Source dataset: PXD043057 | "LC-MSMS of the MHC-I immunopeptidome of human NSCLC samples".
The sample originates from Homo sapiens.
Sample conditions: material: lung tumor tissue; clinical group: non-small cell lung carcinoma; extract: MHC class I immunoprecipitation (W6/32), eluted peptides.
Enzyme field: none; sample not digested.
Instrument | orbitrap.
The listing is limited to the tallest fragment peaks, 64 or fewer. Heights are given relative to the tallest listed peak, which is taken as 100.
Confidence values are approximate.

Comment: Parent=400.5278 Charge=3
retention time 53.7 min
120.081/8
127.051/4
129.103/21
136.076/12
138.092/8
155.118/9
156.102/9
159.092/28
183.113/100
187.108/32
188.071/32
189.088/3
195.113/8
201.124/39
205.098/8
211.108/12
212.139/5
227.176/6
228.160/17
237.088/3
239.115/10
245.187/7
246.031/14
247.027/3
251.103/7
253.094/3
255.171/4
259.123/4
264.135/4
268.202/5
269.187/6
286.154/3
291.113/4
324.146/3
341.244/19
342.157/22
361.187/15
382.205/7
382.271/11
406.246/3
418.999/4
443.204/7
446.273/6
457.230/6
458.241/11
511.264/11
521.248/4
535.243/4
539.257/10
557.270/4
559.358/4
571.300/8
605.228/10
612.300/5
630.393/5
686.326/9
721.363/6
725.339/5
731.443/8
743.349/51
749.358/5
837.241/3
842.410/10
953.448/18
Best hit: EVEVGDKTHW (prob. 0.99)
PTMs: none
Calculated monoisotopic mass: 1198.5619 Da
Backbone bonds with an ion: 7 of 9
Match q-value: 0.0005
Taxon: Homo sapiens
Precursor neutral mass: 1198.562 Da
Residues the ladder does not order: E1-E3
Explained peaks:
205.10	y(1)
342.16	y(2)
443.20	y(3)
571.30	y(4)
286.15	y(4) 2+
686.33	y(5)
743.35	y(6)
842.41	y(7)
457.23	b(4)
324.15	y(2)-H2O
725.34	y(6)-H2O
953.45	y(8)-H2O
211.11	b(2)-H2O
201.12	a(2)
159.09	immonium W